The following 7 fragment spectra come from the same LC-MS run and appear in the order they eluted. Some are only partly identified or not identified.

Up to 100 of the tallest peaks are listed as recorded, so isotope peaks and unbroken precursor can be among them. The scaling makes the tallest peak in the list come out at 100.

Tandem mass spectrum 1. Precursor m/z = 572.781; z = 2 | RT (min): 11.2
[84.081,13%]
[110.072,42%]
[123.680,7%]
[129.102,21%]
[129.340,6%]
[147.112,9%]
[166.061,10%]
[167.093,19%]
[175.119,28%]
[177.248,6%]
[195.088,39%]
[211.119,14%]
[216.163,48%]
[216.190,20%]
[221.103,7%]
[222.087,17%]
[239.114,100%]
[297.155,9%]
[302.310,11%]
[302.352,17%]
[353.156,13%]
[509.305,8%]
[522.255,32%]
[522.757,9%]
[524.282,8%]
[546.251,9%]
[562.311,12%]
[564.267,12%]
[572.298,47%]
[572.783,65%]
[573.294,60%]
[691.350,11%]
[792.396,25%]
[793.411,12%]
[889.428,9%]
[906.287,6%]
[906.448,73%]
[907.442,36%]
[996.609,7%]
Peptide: THNTEMQKR
Chance of being right: 0.99
Annotation: 84.081 [imm(K-NH3)], 110.072 [imm(H)], 175.119 [y1], 211.119 [a2], 221.103 [b2-H2O], 239.114 [b2], 353.156 [b3], 522.255 [y8++], 522.757 [y8++ M+1], 562.311 [y4], 564.267 [parent-NH3++], 572.783 [parent++], 691.350 [y5], 792.396 [y6], 889.428 [y7-NH3], 906.448 [y7]

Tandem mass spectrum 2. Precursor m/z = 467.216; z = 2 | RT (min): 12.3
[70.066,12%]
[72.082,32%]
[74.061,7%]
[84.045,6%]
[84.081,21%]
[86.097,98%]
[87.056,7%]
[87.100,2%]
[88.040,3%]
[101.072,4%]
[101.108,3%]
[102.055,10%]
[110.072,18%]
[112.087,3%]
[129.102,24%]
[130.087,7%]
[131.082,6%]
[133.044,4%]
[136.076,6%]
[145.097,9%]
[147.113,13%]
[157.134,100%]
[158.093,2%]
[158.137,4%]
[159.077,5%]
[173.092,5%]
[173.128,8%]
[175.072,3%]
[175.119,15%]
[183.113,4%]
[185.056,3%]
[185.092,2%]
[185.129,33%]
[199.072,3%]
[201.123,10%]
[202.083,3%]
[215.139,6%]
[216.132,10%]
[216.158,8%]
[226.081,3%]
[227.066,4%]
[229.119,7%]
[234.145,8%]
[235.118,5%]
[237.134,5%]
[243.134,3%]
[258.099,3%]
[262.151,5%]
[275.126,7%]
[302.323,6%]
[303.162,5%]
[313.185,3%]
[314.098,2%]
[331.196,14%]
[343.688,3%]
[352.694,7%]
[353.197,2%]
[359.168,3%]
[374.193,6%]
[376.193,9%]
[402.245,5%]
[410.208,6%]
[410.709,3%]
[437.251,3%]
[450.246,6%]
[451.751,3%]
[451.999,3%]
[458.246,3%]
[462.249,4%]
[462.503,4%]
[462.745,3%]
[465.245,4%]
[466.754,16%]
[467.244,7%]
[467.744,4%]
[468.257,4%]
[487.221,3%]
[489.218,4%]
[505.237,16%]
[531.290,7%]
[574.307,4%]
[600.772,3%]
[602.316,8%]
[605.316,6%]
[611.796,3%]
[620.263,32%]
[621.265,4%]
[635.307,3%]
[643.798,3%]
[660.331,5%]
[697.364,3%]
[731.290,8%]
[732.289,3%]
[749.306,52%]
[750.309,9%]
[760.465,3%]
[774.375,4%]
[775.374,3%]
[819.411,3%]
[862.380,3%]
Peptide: ALEDENSR
Chance of being right: 0.99
Annotation: 84.045 [imm(E-H2O)], 86.097 [imm(L/I)], 87.056 [imm(N)], 87.100 [imm(L/I) M+1], 88.040 [imm(D)], 102.055 [imm(E)], 112.087 [imm(R-NH3)], 157.134 [a2], 158.093 [y1-NH3], 158.137 [a2 M+1], 175.119 [y1], 185.129 [b2], 202.083 [NS internal], 215.139 [LE-CO internal], 243.134 [LE internal], 262.151 [y2], 359.168 [y3-NH3], 376.193 [y3], 487.221 [y4-H2O], 505.237 [y4], 620.263 [y5], 621.265 [y5 M+1], 731.290 [y6-H2O], 732.289 [y6-H2O M+1], 749.306 [y6], 750.309 [y6 M+1]

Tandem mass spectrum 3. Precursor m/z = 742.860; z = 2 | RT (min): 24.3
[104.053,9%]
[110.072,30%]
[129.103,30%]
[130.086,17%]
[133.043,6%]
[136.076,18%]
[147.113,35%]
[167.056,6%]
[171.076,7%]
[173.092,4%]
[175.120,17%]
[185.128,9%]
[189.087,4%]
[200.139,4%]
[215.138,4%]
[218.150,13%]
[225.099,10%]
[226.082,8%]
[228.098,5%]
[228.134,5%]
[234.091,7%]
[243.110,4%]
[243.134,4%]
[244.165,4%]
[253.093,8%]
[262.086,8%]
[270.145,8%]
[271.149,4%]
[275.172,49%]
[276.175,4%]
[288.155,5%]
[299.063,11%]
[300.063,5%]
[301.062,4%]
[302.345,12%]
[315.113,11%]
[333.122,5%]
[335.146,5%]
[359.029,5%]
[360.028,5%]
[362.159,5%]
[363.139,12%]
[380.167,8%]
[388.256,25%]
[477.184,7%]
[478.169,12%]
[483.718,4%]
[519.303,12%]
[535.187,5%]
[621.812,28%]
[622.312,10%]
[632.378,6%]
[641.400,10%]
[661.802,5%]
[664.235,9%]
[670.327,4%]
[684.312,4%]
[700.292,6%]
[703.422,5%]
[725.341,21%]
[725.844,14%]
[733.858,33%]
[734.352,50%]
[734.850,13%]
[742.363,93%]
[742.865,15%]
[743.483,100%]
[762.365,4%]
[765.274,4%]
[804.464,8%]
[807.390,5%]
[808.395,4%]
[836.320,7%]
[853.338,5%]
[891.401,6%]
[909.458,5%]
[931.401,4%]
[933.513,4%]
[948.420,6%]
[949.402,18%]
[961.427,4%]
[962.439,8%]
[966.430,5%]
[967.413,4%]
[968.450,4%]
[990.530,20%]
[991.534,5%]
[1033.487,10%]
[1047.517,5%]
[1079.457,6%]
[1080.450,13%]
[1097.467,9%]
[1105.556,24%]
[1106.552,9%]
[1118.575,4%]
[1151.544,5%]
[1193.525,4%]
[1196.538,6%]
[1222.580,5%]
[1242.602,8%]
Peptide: QNHDGETALMIGAK
Chance of being right: 0.99
Annotation: 104.053 [imm(M)], 110.072 [imm(H)], 129.103 [y1-H2O], 130.086 [y1-NH3], 147.113 [y1], 173.092 [TA internal], 185.128 [AL internal], 200.139 [y2-H2O], 218.150 [y2], 225.099 [b2-H2O], 226.082 [b2-NH3], 243.110 [b2], 253.093 [HD internal], 275.172 [y3], 276.175 [y3 M+1], 362.159 [b3-H2O], 363.139 [b3-NH3], 380.167 [b3], 388.256 [y4], 477.184 [b4-H2O], 478.169 [b4-NH3], 483.718 [b9++], 519.303 [y5], 535.187 [b5-NH3], 621.812 [y12++], 622.312 [y12++ M+1], 632.378 [y6], 664.235 [b6-NH3], 670.327 [y13-NH3++], 703.422 [y7], 733.858 [parent-H2O++], 734.352 [parent-NH3++], 734.850 [parent-NH3++ M+1], 742.865 [parent++], 765.274 [b7-NH3], 804.464 [y8], 836.320 [b8-NH3], 853.338 [b8], 933.513 [y9], 948.420 [b9-H2O], 949.402 [b9-NH3], 966.430 [b9], 990.530 [y10], 991.534 [y10 M+1], 1079.457 [b10-H2O], 1080.450 [b10-NH3], 1097.467 [b10], 1105.556 [y11], 1106.552 [y11 M+1], 1193.525 [b11-NH3], 1242.602 [y12]

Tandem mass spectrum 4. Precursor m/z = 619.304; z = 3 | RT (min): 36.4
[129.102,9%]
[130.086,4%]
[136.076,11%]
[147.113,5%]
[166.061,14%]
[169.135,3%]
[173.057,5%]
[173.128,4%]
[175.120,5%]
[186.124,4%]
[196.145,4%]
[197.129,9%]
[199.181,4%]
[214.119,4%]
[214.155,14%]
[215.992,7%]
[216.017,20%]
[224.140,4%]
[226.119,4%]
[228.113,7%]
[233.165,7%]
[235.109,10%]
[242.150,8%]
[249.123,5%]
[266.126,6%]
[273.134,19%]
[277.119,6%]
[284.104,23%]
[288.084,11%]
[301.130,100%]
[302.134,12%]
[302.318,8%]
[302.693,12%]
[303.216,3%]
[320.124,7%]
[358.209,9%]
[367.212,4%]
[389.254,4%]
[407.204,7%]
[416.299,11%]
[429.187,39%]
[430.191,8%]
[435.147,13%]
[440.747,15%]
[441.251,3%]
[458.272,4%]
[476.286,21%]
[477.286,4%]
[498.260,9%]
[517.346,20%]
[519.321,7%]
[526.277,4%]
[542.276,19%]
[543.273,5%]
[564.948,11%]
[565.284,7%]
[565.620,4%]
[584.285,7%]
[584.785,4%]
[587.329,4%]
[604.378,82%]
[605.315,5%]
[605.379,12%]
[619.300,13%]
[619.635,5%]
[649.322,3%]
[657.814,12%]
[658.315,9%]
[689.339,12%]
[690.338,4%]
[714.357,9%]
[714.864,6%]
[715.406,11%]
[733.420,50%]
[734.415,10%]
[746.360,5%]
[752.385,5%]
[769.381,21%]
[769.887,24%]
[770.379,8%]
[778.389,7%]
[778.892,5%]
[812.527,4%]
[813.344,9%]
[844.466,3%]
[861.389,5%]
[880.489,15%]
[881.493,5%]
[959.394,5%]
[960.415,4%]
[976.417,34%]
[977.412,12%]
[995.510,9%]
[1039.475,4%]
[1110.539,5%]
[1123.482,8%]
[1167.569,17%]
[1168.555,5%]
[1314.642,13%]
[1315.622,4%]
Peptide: YHQLFGDDFESTLRK
Chance of being right: 0.99
Annotation: 129.102 [y1-H2O], 130.086 [y1-NH3], 136.076 [imm(Y)], 147.113 [y1], 173.057 [GD internal], 214.155 [QL-CO internal], 242.150 [QL internal], 249.123 [FE-CO internal], 266.126 [HQ internal], 273.134 [a2], 277.119 [FE internal], 288.084 [GDD internal], 301.130 [b2], 302.134 [b2 M+1], 302.693 [y5++], 303.216 [y2], 320.124 [FGD internal], 358.209 [y6-H2O++], 367.212 [y6++], 416.299 [y3], 429.187 [b3], 430.191 [b3 M+1], 435.147 [FGDD internal], 440.747 [y7++], 441.251 [y7++ M+1], 458.272 [STLR internal], 498.260 [y8++], 517.346 [y4], 526.277 [HQLF internal], 542.276 [b4], 564.948 [y14+++], 565.284 [y14+++ M+1], 565.620 [y14+++ M+2], 584.285 [y10++], 584.785 [y10++ M+1], 604.378 [y5], 605.379 [y5 M+1], 619.300 [parent+++], 619.635 [parent+++ M+1], 657.814 [y11++], 658.315 [y11++ M+1], 689.339 [b5], 690.338 [b5 M+1], 714.357 [y12++], 714.864 [y12++ M+1], 715.406 [y6-H2O], 733.420 [y6], 746.360 [b6], 769.381 [y13-H2O++], 769.887 [y13-NH3++], 778.389 [y13++], 778.892 [y13++ M+1], 861.389 [b7], 880.489 [y7], 881.493 [y7 M+1], 959.394 [b8-NH3], 976.417 [b8], 995.510 [y8], 1110.539 [y9], 1123.482 [b9], 1167.569 [y10], 1314.642 [y11]

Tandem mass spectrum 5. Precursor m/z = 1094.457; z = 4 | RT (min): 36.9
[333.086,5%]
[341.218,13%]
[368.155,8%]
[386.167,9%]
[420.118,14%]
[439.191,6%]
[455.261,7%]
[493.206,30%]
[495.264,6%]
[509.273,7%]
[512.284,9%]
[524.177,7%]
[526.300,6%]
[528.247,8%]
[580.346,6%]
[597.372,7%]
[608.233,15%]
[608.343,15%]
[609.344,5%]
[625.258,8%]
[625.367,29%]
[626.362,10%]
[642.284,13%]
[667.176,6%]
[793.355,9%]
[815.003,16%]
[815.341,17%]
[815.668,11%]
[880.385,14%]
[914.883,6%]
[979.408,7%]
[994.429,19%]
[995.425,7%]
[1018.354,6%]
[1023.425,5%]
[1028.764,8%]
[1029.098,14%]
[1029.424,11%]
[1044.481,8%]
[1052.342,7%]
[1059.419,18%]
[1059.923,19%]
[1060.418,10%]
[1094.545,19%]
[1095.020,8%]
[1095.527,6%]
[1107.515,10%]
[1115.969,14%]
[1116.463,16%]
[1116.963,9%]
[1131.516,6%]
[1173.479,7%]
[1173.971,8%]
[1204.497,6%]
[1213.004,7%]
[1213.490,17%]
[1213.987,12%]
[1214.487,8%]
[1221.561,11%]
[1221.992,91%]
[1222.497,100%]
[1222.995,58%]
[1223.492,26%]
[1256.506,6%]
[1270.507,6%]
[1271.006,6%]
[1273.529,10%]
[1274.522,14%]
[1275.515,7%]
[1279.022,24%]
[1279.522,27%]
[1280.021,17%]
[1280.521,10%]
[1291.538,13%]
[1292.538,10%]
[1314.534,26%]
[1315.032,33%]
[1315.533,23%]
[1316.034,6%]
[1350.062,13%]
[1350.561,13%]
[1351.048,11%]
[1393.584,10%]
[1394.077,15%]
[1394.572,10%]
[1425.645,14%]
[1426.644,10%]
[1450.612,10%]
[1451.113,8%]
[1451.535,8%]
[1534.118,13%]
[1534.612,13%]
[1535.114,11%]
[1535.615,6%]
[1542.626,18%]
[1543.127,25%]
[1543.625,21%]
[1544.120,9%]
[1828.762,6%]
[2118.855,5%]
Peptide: VQLNGISC(cam)GDSC(cam)PSNSAANPDIC(cam)EC(cam)NEGFNLNSGKDGC(cam)EK
Chance of being right: 0.99
Annotation: 333.086 [C(cam)GD internal], 341.218 [b3], 386.167 [PSNS internal], 420.118 [SC(cam)GD internal], 455.261 [b4], 493.206 [y4], 495.264 [b5-NH3], 512.284 [b5], 597.372 [a6], 608.233 [y5], 608.343 [b6-NH3], 609.344 [b6-NH3 M+1], 625.367 [b6], 793.355 [y7], 815.003 [y21+++], 815.341 [y21+++ M+1], 815.668 [y21+++ M+2], 880.385 [y8], 914.883 [y16++], 979.408 [y17++], 994.429 [y9], 995.425 [y9 M+1], 1028.764 [y28+++], 1029.098 [y28+++ M+1], 1029.424 [y28+++ M+2], 1044.481 [b10], 1059.419 [y18++], 1059.923 [y18++ M+1], 1060.418 [y18++ M+2], 1107.515 [y10], 1115.969 [y19++], 1116.463 [y19++ M+1], 1116.963 [y19++ M+2], 1131.516 [b11], 1173.479 [y20++], 1173.971 [y20++ M+1], 1213.004 [y21-H2O++], 1213.490 [y21-NH3++], 1213.987 [y21-NH3++ M+1], 1214.487 [y21-NH3++ M+2], 1221.561 [y11], 1221.992 [y21++], 1222.497 [y21++ M+1], 1222.995 [y21++ M+2], 1223.492 [y21++ M+3], 1270.507 [y22-NH3++], 1271.006 [y22-NH3++ M+1], 1273.529 [b12-H2O], 1274.522 [b12-NH3], 1275.515 [b12-NH3 M+1], 1279.022 [y22++], 1279.522 [y22++ M+1], 1280.021 [y22++ M+2], 1280.521 [y22++ M+3], 1291.538 [b12], 1292.538 [b12 M+1], 1314.534 [y23++], 1315.032 [y23++ M+1], 1315.533 [y23++ M+2], 1316.034 [y23++ M+3], 1350.062 [y24++], 1350.561 [y24++ M+1], 1393.584 [y25++], 1394.077 [y25++ M+1], 1394.572 [y25++ M+2], 1425.645 [y13], 1426.644 [y13 M+1], 1450.612 [y26++], 1451.113 [y26++ M+1], 1534.118 [y28-NH3++], 1534.612 [y28-NH3++ M+1], 1535.114 [y28-NH3++ M+2], 1535.615 [y28-NH3++ M+3], 1542.626 [y28++], 1543.127 [y28++ M+1], 1543.625 [y28++ M+2], 1544.120 [y28++ M+3], 1828.762 [y16]

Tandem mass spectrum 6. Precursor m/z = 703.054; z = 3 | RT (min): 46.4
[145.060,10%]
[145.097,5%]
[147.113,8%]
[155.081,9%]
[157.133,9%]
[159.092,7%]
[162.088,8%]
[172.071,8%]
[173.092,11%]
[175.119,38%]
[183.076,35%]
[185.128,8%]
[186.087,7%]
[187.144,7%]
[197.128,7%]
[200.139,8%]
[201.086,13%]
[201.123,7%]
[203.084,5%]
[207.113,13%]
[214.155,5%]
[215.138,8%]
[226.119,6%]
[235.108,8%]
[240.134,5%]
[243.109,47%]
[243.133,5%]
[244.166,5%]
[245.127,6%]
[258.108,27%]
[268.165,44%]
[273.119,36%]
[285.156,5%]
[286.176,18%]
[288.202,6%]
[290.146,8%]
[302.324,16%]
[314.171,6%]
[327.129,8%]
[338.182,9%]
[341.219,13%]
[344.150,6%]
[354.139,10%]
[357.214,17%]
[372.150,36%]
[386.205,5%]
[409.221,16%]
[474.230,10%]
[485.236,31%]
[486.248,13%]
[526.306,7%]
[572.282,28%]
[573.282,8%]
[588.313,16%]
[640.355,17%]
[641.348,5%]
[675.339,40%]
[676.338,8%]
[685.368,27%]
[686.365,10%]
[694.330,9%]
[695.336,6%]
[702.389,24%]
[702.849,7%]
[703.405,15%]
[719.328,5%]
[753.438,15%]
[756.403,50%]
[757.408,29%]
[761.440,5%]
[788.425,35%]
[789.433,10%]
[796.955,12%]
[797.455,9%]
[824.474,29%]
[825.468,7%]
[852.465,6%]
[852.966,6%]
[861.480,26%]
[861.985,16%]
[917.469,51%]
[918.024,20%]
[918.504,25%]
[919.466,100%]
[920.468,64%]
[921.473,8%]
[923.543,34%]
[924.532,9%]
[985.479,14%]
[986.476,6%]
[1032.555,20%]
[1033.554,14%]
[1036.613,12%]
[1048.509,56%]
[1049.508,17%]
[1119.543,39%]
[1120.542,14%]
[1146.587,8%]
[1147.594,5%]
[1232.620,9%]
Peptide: SGQIEALEDKIVALNTHIR
Chance of being right: 0.99
Annotation: 145.060 [b2], 175.119 [y1], 245.127 [a3], 273.119 [b3], 288.202 [y2], 386.205 [b4], 526.306 [y4], 640.355 [y5], 753.438 [y6], 761.440 [y13++], 796.955 [y14++], 797.455 [y14++ M+1], 824.474 [y7], 861.480 [y15++], 861.985 [y15++ M+1], 918.024 [y16++], 923.543 [y8]
Probable co-eluting peptide: ATLAMELSNALDR (2+), giving 173.092 [b2], 286.176 [b3], 290.146 [y2], 357.214 [b4], 588.313 [y5], 675.339 [y6], 788.425 [y7], 917.469 [y8], 1048.509 [y9], 1119.543 [y10]

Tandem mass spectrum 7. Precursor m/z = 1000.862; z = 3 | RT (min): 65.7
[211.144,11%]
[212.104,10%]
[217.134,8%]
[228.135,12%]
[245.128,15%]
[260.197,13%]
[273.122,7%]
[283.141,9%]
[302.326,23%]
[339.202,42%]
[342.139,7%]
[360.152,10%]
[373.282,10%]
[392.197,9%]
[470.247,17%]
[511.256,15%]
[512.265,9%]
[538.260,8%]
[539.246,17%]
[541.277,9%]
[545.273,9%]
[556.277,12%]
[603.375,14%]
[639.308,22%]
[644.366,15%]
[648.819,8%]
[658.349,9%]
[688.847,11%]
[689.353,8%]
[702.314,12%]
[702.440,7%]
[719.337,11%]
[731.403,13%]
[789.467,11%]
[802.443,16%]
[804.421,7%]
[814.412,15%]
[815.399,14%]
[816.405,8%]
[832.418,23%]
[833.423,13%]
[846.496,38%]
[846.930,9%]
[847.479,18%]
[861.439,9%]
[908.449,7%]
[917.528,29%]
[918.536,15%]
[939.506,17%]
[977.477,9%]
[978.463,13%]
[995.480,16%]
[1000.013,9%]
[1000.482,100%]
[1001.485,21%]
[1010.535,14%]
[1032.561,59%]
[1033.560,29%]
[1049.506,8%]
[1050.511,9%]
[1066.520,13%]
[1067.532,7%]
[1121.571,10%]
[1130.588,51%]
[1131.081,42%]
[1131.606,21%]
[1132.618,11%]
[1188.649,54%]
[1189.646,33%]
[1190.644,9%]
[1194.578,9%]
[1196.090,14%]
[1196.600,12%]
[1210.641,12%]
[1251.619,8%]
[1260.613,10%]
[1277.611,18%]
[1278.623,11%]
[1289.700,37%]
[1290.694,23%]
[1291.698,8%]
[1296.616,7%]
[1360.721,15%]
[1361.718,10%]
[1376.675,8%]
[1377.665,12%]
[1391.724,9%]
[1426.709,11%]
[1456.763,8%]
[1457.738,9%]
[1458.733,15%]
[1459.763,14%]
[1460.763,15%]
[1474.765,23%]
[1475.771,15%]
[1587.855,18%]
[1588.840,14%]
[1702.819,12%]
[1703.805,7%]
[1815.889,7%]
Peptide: LSAPIQMPLSFLFETDSLAHASPATISR
Chance of being right: 0.45
Could also be: LSAPLQMPLSFLFETDSLAHASPATISR 0.45
Leucine and isoleucine cannot be told apart here.
Annotation (best match): 245.128 [y2-NH3], 470.247 [y9++], 644.366 [y6], 731.403 [y7], 802.443 [y8], 908.449 [y17++], 939.506 [y9], 1010.535 [y10], 1121.571 [y21-H2O++], 1130.588 [y21++], 1131.081 [y21++ M+1], 1196.090 [y22++], 1196.600 [y22++ M+1], 1210.641 [y12], 1251.619 [y23-NH3++], 1391.724 [y26-H2O++], 1426.709 [y14], 1702.819 [y16], 1815.889 [y17]

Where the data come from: This sample is of Giardia duodenalis assemblage B origin. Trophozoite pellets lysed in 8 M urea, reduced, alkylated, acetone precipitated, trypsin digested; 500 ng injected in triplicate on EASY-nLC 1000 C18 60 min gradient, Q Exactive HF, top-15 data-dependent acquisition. Sample conditions: strain: WBC6; material: trophozoites; genotype: wild type (untransfected); medium: modified TYI-S-33. Digestion: trypsin. These are HCD spectra acquired on Q Exactive HF.